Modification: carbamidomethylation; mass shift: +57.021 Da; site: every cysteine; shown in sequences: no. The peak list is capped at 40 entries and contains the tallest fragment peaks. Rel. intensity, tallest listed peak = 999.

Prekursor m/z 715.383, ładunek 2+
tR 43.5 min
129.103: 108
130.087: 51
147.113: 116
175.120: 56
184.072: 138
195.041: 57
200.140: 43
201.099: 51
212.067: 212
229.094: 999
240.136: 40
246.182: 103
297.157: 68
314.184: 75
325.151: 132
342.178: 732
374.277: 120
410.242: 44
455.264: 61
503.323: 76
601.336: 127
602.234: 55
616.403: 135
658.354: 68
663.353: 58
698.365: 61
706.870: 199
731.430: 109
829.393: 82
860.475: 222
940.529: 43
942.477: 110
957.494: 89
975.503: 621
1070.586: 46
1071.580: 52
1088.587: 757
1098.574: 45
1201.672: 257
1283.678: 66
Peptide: NNLLN(deam)EDLEKVK
Estimated confidence: 99%
Mods: deamidation on N5 | Calculated monoisotopic mass: 1428.7460 Da | Share of listed intensity explained: 85% | Organism: Homo sapiens | Precursor neutral mass: 1428.751 Da
Assigned peaks: 147.11 y1 +K, 246.18 y2 +V, 374.28 y3 +K, 503.32 y4 +E, 616.40 y5 +L, 731.43 y6 +D, 860.48 y7 +E, 975.50 y8 +N(deam), 1088.59 y9 +L, 1201.67 y10 +L, 601.34 y10(2+), 658.35 y11(2+) +N, 229.09 b2 +NN, 342.18 b3 +L, 455.26 b4 +L, 129.10 y1-18, 130.09 y1-17, 957.49 y8-18, 1070.59 y9-18, 212.07 b2-17, 325.15 b3-17, 201.10 a2, 314.18 a3, 706.87 prec-17(2+), 1071.58 y9-18 iso1

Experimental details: The sample comes from Homo sapiens. The protease here was trypsin. Fragment ions were generated by HCD.